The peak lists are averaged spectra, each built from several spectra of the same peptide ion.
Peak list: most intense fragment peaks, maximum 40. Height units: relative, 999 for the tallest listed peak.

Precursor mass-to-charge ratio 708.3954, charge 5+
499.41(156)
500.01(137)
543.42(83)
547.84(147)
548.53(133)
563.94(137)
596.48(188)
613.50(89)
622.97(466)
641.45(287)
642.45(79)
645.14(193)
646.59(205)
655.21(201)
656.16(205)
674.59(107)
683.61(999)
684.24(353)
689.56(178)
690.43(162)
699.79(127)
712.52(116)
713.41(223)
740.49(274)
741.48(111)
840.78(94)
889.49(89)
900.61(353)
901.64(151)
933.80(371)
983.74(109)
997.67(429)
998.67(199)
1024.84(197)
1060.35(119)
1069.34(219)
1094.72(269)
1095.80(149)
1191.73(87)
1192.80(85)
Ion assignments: y9++ 499.41; y5 543.42; y11++ 596.48; b17+++ 622.97; b6 641.45; b6 13C 642.45; y12++ 645.14; a7 712.52; b20+++ 713.41; b7 740.49; b7 13C 741.48; b15++ 840.78; y8 900.61; y8 13C 901.64; b17++ or y26+++ 933.80; y9 997.67; y9 13C 998.67; b19-H2O++ 1024.84; b20-H2O++ 1060.35; b20++ 1069.34; y10 1094.72; y10 13C 1095.80; y11 1191.73
Assignment: RVWAGAVPLQVHLHDADVTALPPPPPFLTLGPR 90%
Mods: none
Chemical formula: C166H257N45O41
Calculated monoisotopic mass: 3536.9409 Da

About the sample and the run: Sample from Zea mays. Ions fragmented via HCD. Expect fragment mass errors of up to 0.5 m/z.